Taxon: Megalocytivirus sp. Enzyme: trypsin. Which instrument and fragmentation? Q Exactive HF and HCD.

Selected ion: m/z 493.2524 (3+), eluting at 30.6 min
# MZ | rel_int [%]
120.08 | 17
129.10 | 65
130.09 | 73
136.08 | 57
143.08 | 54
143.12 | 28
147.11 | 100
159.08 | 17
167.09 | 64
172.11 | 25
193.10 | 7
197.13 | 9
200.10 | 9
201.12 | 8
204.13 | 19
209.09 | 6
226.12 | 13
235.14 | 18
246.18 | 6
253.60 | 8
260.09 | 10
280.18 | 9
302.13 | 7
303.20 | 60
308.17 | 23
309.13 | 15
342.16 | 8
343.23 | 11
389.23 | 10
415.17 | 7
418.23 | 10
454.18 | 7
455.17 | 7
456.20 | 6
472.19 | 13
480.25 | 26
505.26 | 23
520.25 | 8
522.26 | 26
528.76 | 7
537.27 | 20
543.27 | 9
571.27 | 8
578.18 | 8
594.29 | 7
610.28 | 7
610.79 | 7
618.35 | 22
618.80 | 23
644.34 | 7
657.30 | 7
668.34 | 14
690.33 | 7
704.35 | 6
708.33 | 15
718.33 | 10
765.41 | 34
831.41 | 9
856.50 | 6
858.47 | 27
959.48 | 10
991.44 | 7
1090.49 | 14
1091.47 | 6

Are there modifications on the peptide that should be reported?
Yes, the peptide carries carbamidomethylation on H6.

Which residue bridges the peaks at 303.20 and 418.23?
Between the peaks lies a gap of 115.03, matching aspartate (D), for which the residue mass is 115.03.

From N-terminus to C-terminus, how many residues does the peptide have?
Number of residues: 13.

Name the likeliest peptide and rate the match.
AAVYNH(cam)FISDGVK - 90%

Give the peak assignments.
m/z 120.08: Imm-F
m/z 129.10: y1-H2O
m/z 130.09: y1-NH3
m/z 136.08: Imm-Y
m/z 143.08: b2
m/z 147.11: y1
m/z 201.12: internal-IS
m/z 246.18: y2
m/z 260.09: internal-SDG
m/z 303.20: y3
m/z 309.13: internal-NH(cam)
m/z 342.16: internal-H(cam)F
m/z 418.23: y4
m/z 456.20: internal-NH(cam)F
m/z 472.19: internal-YNH(cam)
m/z 480.25: y8^2+
m/z 505.26: y5
m/z 528.76: y9-NH3^2+
m/z 537.27: y9^2+
m/z 571.27: internal-VYNH(cam)
m/z 610.28: y10-NH3^2+
m/z 618.35: y6
m/z 618.80: y10^2+
m/z 668.34: y11^2+
m/z 765.41: y7